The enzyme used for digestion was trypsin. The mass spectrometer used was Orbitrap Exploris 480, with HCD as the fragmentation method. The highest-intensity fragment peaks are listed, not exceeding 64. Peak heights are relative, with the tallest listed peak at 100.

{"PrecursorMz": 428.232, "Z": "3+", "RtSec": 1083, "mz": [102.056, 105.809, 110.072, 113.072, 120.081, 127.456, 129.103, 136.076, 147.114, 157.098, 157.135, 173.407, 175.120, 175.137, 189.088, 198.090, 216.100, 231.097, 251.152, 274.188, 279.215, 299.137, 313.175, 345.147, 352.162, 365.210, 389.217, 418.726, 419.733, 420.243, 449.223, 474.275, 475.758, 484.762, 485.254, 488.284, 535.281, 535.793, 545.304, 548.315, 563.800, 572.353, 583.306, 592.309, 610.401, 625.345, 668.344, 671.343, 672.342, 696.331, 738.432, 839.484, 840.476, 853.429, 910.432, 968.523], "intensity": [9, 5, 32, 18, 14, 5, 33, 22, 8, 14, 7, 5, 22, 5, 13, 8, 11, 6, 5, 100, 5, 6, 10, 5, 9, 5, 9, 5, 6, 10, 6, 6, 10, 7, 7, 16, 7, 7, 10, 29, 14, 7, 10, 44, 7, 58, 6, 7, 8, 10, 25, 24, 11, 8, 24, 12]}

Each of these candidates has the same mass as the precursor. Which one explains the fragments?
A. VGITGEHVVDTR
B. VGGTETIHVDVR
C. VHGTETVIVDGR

The answer is B, VGGTETIHVDVR.

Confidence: 99%
Marked peaks: 102.06 (immonium E), 110.07 (immonium H), 129.10 (a2), 157.10 (b2), 175.12 (y1), 198.09 (int(GGT-H2O)), 216.10 (int(GGT)), 231.10 (int(TE)), 251.15 (int(IH)), 274.19 (y2), 313.18 (y5++), 352.16 (int(HVD)), 389.22 (y3), 420.24 (y7++), 475.76 (y8-H2O++), 484.76 (y8++), 488.28 (y4), 535.28 (y9++), 563.80 (y10++), 583.31 (y11-H2O++), 592.31 (y11++), 625.35 (y5), 738.43 (y6), 839.48 (y7), 968.52 (y8)